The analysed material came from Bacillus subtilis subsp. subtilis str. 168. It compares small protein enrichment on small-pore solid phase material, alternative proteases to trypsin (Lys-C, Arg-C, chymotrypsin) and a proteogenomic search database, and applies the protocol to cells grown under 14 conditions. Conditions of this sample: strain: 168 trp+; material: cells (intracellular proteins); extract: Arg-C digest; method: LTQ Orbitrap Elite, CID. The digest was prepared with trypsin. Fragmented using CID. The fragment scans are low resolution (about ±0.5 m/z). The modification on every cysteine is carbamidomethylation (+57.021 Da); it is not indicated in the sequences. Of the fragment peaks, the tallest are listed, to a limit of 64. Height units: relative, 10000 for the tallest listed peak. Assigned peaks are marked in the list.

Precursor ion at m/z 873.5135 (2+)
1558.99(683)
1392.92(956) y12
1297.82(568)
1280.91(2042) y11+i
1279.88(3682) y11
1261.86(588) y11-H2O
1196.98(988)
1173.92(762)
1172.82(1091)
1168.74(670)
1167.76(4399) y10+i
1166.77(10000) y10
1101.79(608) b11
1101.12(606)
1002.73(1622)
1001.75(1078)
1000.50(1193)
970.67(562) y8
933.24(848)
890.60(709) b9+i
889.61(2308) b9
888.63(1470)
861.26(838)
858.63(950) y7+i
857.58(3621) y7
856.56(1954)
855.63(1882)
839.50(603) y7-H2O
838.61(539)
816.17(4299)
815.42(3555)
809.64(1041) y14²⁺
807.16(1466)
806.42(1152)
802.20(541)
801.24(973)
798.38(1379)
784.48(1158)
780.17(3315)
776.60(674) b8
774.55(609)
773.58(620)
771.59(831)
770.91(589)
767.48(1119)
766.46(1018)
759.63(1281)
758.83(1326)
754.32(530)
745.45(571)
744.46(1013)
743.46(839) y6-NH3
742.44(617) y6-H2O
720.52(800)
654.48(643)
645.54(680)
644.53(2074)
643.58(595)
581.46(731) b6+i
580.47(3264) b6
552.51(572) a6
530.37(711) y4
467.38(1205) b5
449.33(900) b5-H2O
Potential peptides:
#1 AGPKILPVLPDDLIER (prob. 0.99)
Molecular formula: C80H136N20O23
Cleavages seen: 8 of 15
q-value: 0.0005
Protein's organism: Bacillus subtilis
Specificity: one end was not made by the enzyme